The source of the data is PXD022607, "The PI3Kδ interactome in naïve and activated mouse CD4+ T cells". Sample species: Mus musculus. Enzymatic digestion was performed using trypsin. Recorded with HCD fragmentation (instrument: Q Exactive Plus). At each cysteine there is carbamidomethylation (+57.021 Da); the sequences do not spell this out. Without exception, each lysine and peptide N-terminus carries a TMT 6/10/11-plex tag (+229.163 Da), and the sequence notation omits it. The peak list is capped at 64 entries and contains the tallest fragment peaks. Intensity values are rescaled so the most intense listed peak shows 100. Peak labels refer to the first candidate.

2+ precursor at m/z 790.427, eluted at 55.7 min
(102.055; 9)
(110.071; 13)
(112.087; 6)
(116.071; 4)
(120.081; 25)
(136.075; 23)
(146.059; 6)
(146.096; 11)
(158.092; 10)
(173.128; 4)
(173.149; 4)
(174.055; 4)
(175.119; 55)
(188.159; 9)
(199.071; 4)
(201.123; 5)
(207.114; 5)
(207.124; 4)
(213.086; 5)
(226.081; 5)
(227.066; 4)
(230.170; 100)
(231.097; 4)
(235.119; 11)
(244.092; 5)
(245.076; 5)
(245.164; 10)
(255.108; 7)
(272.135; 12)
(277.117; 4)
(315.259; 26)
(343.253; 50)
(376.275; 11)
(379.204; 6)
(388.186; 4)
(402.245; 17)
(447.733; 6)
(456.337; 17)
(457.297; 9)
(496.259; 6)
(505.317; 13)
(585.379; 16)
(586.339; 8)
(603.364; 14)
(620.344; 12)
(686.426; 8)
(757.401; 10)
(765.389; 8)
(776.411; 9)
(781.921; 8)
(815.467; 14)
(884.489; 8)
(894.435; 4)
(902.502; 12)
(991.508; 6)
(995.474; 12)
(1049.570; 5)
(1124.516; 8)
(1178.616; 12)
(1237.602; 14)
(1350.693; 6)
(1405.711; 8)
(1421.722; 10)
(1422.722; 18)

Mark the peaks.
230.170 is tag ion | 175.119 is y1 | 343.253 is b1 | 315.259 is a1 | 120.081 is imm F | 456.337 is b2 | 402.245 is y3 | 585.379 is b3 | 1237.602 is y10 | 815.467 is b5 | 272.135 is y2-NH3 | 1178.616 is b8 | 902.502 is b6 | 995.474 is y8 | 158.092 is y1-NH3 | 102.055 is imm E | 765.389 is y6 | 781.921 is prec-NH3++ | 1124.516 is y9 | 686.426 is b4 | 884.489 is b6-H2O | 112.087 is imm R-NH3 | 1049.570 is b7 | 213.086 is int ET-H2O | 894.435 is y7 | 277.117 is int FQ[Deamidated] | 231.097 is int ET

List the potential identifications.
LLETESFQ[Deamidated]LNR
ID confidence: near certain, 98%